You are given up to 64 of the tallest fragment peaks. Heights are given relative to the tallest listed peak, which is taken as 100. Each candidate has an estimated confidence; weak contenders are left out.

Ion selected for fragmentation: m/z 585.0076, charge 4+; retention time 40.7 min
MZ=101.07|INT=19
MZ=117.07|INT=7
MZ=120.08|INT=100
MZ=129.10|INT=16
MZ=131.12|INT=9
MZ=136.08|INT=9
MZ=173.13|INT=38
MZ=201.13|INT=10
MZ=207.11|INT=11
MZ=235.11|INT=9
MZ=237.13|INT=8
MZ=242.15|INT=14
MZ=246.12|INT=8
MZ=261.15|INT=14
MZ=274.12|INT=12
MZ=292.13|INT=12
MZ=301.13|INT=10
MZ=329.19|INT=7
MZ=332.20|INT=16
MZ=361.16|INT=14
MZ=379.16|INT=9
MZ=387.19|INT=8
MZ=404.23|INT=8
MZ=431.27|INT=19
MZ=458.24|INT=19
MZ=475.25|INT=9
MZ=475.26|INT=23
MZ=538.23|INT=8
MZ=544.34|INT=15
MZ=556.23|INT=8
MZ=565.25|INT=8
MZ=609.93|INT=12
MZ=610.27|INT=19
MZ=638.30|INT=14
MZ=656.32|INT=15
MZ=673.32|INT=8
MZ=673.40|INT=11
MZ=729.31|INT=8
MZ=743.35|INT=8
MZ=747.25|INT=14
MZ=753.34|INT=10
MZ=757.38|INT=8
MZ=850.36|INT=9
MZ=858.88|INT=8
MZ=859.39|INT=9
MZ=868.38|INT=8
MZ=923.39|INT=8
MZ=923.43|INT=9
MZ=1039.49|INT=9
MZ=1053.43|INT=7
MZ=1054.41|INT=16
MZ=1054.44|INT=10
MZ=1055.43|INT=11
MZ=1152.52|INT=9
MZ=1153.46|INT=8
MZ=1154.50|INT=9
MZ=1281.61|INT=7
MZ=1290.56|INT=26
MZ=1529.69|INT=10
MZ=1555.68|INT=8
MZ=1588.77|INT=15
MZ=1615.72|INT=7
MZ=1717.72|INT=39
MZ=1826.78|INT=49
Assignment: GSFSIQYTYHVDAN[Ammonia-loss]DHDQTR (prob. 35%)
Precursor neutral mass: 2336.001 Da
Peak identities: 120.08 -> imm(F) | 1717.72 -> y14 | 1290.56 -> y11 | 101.07 -> imm(Q) | 1054.41 -> y9 | 656.32 -> y5 | 638.30 -> y5-H2O | 274.12 -> b3-H2O | 292.13 -> b3 | 753.34 -> y6-H2O | 136.08 -> imm(Y) | 379.16 -> b4 | 850.36 -> y7-H2O | 404.23 -> y3 | 387.19 -> y3-NH3 | 923.39 -> y15(2+) | 117.07 -> a2

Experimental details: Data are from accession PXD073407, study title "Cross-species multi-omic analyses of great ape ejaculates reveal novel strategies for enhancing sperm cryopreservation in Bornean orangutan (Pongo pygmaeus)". The study's record names Pan troglodytes and Pongo pygmaeus. The sample: material: seminal plasma. Enzyme used for proteolysis: trypsin. Recorded on Orbitrap Fusion.